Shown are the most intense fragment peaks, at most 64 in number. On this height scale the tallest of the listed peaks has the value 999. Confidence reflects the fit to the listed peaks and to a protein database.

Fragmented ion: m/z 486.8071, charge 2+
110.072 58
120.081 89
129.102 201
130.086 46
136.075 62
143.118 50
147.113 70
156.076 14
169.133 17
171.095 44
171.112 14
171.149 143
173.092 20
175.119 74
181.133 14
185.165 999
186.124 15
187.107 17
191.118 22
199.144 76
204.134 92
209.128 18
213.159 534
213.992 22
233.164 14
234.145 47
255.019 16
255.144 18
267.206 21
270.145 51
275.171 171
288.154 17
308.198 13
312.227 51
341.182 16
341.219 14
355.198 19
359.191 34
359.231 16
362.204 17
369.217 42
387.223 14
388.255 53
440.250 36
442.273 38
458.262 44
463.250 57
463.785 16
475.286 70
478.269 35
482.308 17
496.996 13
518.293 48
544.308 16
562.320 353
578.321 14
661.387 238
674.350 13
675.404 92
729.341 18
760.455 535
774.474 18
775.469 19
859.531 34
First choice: IVVVSSLAGK
Match confidence: confident, 99%
Precursor mass error: -1.9 ppm
Explained intensity: 76%
Backbone bonds with an ion: 9 of 9
Protein: 11-beta-hydroxysteroid dehydrogenase 1 (HSD11B1, P28845)
Location: 165-174
Measured neutral mass: 971.600 Da
Order taken from the database: none
Fragment matches:
185.165 a2+
760.455 y8+
213.159 b2+
562.320 y6+
661.387 y7+
129.102 y1-H2O+
275.171 y3+
171.149 int VV-CO
204.134 y2+
199.144 int VV
147.113 y1+
475.286 y5+
388.255 y4+
270.145 int SSL-H2O
312.227 b3+
130.086 y1-NH3+
458.262 y5-NH3+
859.531 y9+
359.191 int SSLA
187.107 y2-NH3+
288.154 int SSL
544.308 y6-H2O+
186.124 y2-H2O+
387.223 int VSSL

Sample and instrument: The sample was sourced from Homo sapiens. These are HCD spectra.